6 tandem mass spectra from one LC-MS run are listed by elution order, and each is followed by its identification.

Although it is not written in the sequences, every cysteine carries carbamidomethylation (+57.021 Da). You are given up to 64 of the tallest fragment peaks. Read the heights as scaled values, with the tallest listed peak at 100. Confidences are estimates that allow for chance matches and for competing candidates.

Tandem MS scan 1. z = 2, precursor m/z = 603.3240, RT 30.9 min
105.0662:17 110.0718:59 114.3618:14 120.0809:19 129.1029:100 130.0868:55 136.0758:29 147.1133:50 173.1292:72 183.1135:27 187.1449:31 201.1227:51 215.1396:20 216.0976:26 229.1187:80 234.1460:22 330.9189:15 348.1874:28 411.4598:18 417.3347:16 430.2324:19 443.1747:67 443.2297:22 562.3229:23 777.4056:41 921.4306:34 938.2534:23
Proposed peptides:
1) IDTVNTTLNSK (99%)
Elemental formula: C50H88N14O20; Matched intensity: 48%
Identified fragments:
105.0662 17 ?
110.0718 59 ?
114.3618 14 ?
120.0809 19 ?
129.1029 100 y1-18
130.0868 55 y1-17
136.0758 29 ?
147.1133 50 y1
173.1292 72 ?
183.1135 27 ?
187.1449 31 ?
201.1227 51 a2
215.1396 20 ?
216.0976 26 ?
229.1187 80 b2
234.1460 22 y2
330.9189 15 ?
348.1874 28 y3
411.4598 18 ?
417.3347 16 ?
430.2324 19 y8-17(2+)
443.1747 67 ?
443.2297 22 ?
562.3229 23 y5
777.4056 41 y7
921.4306 34 ?
938.2534 23 ?

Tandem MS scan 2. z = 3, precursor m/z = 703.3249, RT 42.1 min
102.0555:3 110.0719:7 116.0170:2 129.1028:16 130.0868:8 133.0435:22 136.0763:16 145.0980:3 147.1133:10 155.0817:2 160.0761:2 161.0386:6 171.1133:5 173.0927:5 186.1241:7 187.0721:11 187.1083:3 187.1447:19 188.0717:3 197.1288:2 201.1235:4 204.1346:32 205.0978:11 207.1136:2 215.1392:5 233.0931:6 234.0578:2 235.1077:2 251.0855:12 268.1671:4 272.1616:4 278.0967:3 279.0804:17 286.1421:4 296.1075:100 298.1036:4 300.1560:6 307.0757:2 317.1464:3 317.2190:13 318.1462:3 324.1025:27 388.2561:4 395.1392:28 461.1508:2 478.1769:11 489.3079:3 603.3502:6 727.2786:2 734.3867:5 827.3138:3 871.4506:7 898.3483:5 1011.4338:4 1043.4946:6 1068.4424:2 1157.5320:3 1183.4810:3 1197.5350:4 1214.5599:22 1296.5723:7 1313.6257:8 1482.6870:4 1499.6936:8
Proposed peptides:
1) CYATIGEVGNGDHMNTALGK (99%)
Elemental formula: C87H138N26O31S2; Matched intensity: 79%; Protein: Large ribosomal subunit protein uL2 (rplB, A0A0B7GXP4)
Identified fragments:
102.0555 3 immonium E
110.0719 7 immonium H
116.0170 2 ?
129.1028 16 y1-18
130.0868 8 y1-17
133.0435 22 a1
136.0763 16 immonium Y
145.0980 3 internal-AT-28
147.1133 10 y1
155.0817 2 internal-AT-18
160.0761 2 ?
161.0386 6 ?
171.1133 5 internal-IG
173.0927 5 internal-AT
186.1241 7 y2-18
187.0721 11 internal-GE
187.1083 3 y2-17
187.1447 19 internal-TI-28
188.0717 3 ?
197.1288 2 internal-TI-18
201.1235 4 ?
204.1346 32 y2
205.0978 11 ?
207.1136 2 internal-YA-28
215.1392 5 internal-TI
233.0931 6 ?
234.0578 2 ?
235.1077 2 internal-YA
251.0855 12 ?
268.1671 4 ?
272.1616 4 internal-TIG
278.0967 3 ?
279.0804 17 ?
286.1421 4 internal-GEV
296.1075 100 a2
298.1036 4 ?
300.1560 6 internal-IGE
307.0757 2 ?
317.1464 3 ?
317.2190 13 y3
318.1462 3 ?
324.1025 27 b2
388.2561 4 y4
395.1392 28 b3
461.1508 2 ?
478.1769 11 b4-18
489.3079 3 y5
603.3502 6 y6
727.2786 2 ?
734.3867 5 y7
827.3138 3 ?
871.4506 7 y8
898.3483 5 ?
1011.4338 4 ?
1043.4946 6 y10
1068.4424 2 ?
1157.5320 3 y11
1183.4810 3 ?
1197.5350 4 y12-17
1214.5599 22 y12
1296.5723 7 ?
1313.6257 8 y13
1482.6870 4 ?
1499.6936 8 y15

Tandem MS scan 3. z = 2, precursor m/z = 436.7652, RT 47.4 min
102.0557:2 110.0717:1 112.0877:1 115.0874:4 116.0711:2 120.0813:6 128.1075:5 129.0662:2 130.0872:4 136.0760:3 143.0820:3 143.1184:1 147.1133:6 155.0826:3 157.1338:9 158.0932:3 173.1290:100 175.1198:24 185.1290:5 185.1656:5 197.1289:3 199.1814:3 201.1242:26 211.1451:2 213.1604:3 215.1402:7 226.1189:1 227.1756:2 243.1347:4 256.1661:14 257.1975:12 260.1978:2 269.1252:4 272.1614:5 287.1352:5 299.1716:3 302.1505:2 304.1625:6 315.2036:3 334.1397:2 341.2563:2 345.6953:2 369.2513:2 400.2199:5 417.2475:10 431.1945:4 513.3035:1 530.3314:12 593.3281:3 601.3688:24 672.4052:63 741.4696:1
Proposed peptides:
1) SLAALIER (99%)
Elemental formula: C38H69N11O12; Matched intensity: 79%; Protein: AAA family ATPase (FUT82_07775, A0A0B7GPG1)
Identified fragments:
102.0557 2 immonium E
110.0717 1 ?
112.0877 1 immonium R-17
115.0874 4 internal-AA-28
116.0711 2 ?
120.0813 6 ?
128.1075 5 ?
129.0662 2 ?
130.0872 4 ?
136.0760 3 ?
143.0820 3 internal-AA
143.1184 1 ?
147.1133 6 ?
155.0826 3 ?
157.1338 9 internal-LA-28
158.0932 3 y1-17
173.1290 100 a2
175.1198 24 y1
185.1290 5 internal-LA
185.1656 5 ?
197.1289 3 ?
199.1814 3 internal-LI-28
201.1242 26 b2
211.1451 2 ?
213.1604 3 ?
215.1402 7 internal-IE-28
226.1189 1 ?
227.1756 2 internal-LI
243.1347 4 internal-IE
256.1661 14 internal-LAA
257.1975 12 ?
260.1978 2 ?
269.1252 4 ?
272.1614 5 b3
287.1352 5 y2-17
299.1716 3 ?
302.1505 2 ?
304.1625 6 y2
315.2036 3 ?
334.1397 2 ?
341.2563 2 ?
345.6953 2 ?
369.2513 2 internal-LAAL
400.2199 5 y3-17
417.2475 10 y3
431.1945 4 ?
513.3035 1 y4-17
530.3314 12 y4
593.3281 3 ?
601.3688 24 y5
672.4052 63 y6
741.4696 1 ?

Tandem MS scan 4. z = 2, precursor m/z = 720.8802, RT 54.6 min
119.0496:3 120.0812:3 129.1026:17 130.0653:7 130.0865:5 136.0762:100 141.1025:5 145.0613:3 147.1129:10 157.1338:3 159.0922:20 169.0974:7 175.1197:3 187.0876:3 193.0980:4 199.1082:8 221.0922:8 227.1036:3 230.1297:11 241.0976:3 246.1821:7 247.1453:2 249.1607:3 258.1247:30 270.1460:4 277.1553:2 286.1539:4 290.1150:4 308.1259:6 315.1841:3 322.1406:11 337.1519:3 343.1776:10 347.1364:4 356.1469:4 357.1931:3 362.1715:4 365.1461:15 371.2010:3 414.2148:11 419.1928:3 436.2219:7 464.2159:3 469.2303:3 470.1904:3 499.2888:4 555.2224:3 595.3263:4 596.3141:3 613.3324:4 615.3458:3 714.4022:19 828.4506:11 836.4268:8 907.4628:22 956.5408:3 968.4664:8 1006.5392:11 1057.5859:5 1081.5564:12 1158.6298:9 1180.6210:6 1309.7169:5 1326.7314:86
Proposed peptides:
1) SAYLVAAENAIYR (90%)
Elemental formula: C65H101N17O20; Matched intensity: 26%; Protein: Lipoprotein LPP20-like domain-containing protein (FUT82_13785, A0A0B7GUR4)
Identified fragments:
119.0496 3 ?
120.0812 3 ?
129.1026 17 ?
130.0653 7 ?
130.0865 5 ?
136.0762 100 immonium Y
141.1025 5 ?
145.0613 3 ?
147.1129 10 ?
157.1338 3 ?
159.0922 20 ?
169.0974 7 ?
175.1197 3 y1
187.0876 3 ?
193.0980 4 ?
199.1082 8 ?
221.0922 8 ?
227.1036 3 ?
230.1297 11 ?
241.0976 3 ?
246.1821 7 ?
247.1453 2 ?
249.1607 3 ?
258.1247 30 ?
270.1460 4 ?
277.1553 2 ?
286.1539 4 ?
290.1150 4 ?
308.1259 6 ?
315.1841 3 ?
322.1406 11 b3
337.1519 3 ?
343.1776 10 ?
347.1364 4 ?
356.1469 4 ?
357.1931 3 ?
362.1715 4 ?
365.1461 15 ?
371.2010 3 ?
414.2148 11 ?
419.1928 3 ?
436.2219 7 ?
464.2159 3 ?
469.2303 3 ?
470.1904 3 ?
499.2888 4 ?
555.2224 3 ?
595.3263 4 ?
596.3141 3 ?
613.3324 4 ?
615.3458 3 ?
714.4022 19 ?
828.4506 11 ?
836.4268 8 y7
907.4628 22 y8
956.5408 3 ?
968.4664 8 ?
1006.5392 11 y9
1057.5859 5 ?
1081.5564 12 ?
1158.6298 9 ?
1180.6210 6 ?
1309.7169 5 ?
1326.7314 86 ?
Probable co-eluting peptide: SGYGVWAIPATTKNPEEIVK [z=3] - b2 at 145.0613, y1 at 147.1129, y2 at 246.1821, b3 at 308.1259, b4 at 365.1461, b5 at 464.2159, y6 at 714.4022, y7 at 828.4506, y8 at 956.5408, y9 at 1057.5859, y12 at 1326.7314

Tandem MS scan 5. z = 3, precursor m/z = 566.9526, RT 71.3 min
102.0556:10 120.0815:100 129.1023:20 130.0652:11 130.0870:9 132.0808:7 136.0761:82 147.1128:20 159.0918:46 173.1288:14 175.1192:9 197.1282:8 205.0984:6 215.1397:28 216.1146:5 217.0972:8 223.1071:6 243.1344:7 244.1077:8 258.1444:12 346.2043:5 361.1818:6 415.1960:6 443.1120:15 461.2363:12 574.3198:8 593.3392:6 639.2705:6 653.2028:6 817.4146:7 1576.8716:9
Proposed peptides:
1) EIFSIEYGWLDAQK (90%)
Elemental formula: C80H115N17O24; Matched intensity: 77%; Protein: Efflux ABC transporter, permease protein (FUT82_12185, A0A0B7GX42)
Identified fragments:
102.0556 10 a1
120.0815 100 immonium F
129.1023 20 y1-18
130.0652 11 ?
130.0870 9 y1-17
132.0808 7 ?
136.0761 82 immonium Y
147.1128 20 y1
159.0918 46 immonium W
173.1288 14 ?
175.1192 9 ?
197.1282 8 ?
205.0984 6 ?
215.1397 28 a2
216.1146 5 internal-GW-28
217.0972 8 ?
223.1071 6 ?
243.1344 7 b2
244.1077 8 internal-GW
258.1444 12 y2-17
346.2043 5 y3
361.1818 6 ?
415.1960 6 internal-WLD
443.1120 15 ?
461.2363 12 y4
574.3198 8 y5
593.3392 6 ?
639.2705 6 ?
653.2028 6 ?
817.4146 7 y7
1576.8716 9 ?

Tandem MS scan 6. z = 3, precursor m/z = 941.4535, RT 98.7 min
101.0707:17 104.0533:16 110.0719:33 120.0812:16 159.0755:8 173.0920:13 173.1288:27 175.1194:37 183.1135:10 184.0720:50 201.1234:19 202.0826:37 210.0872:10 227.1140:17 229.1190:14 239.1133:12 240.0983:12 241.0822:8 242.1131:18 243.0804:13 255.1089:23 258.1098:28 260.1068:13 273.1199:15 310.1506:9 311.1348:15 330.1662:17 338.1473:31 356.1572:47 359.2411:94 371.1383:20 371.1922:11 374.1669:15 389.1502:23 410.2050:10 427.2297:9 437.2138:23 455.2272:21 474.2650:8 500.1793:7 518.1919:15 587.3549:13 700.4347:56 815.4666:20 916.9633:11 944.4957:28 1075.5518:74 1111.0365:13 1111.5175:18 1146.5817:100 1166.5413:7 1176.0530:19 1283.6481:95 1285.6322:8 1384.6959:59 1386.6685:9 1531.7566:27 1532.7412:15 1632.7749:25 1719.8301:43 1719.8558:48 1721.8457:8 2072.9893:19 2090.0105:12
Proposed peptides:
1) GGSATVEMQELSTFTHAMEDLLDALR (99%)
Elemental formula: C119H192N32O43S2; Matched intensity: 82%; Protein: Chemotaxis protein CheA (cheA, A0A0B7GWL2)
Identified fragments:
101.0707 17 immonium Q
104.0533 16 immonium M
110.0719 33 immonium H
120.0812 16 immonium F
159.0755 8 internal-SA
173.0920 13 internal-AT
173.1288 27 internal-TV-28
175.1194 37 y1
183.1135 10 internal-TV-18
184.0720 50 b3-18
201.1234 19 internal-TV
202.0826 37 b3
210.0872 10 ?
227.1140 17 ?
229.1190 14 internal-VE
239.1133 12 internal-TH
240.0983 12 internal-QE-18
241.0822 8 ?
242.1131 18 ?
243.0804 13 ?
255.1089 23 b4-18
258.1098 28 internal-QE
260.1068 13 internal-MQ
273.1199 15 b4
310.1506 9 internal-THA
311.1348 15 ?
330.1662 17 internal-TVE
338.1473 31 ?
356.1572 47 b5-18
359.2411 94 y3
371.1383 20 internal-EMQ-18
371.1922 11 internal-QEL
374.1669 15 b5
389.1502 23 internal-EMQ
410.2050 10 ?
427.2297 9 ?
437.2138 23 ?
455.2272 21 b6-18
474.2650 8 y4
500.1793 7 ?
518.1919 15 internal-EMQE
587.3549 13 y5
700.4347 56 y6
815.4666 20 y7
916.9633 11 y16(2+)
944.4957 28 y8
1075.5518 74 y9
1111.0365 13 y19(2+)
1111.5175 18 ?
1146.5817 100 y10
1166.5413 7 b22-17(2+)
1176.0530 19 ?
1283.6481 95 y11
1285.6322 8 ?
1384.6959 59 y12
1386.6685 9 ?
1531.7566 27 y13
1532.7412 15 ?
1632.7749 25 y14
1719.8301 43 y15
1719.8558 48 ?
1721.8457 8 ?
2072.9893 19 y18-17
2090.0105 12 y18

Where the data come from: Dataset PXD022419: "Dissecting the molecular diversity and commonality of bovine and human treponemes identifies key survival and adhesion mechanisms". The sample: material: cell pellet. Proteins were digested with trypsin. Tandem mass spectra were obtained on Q Exactive.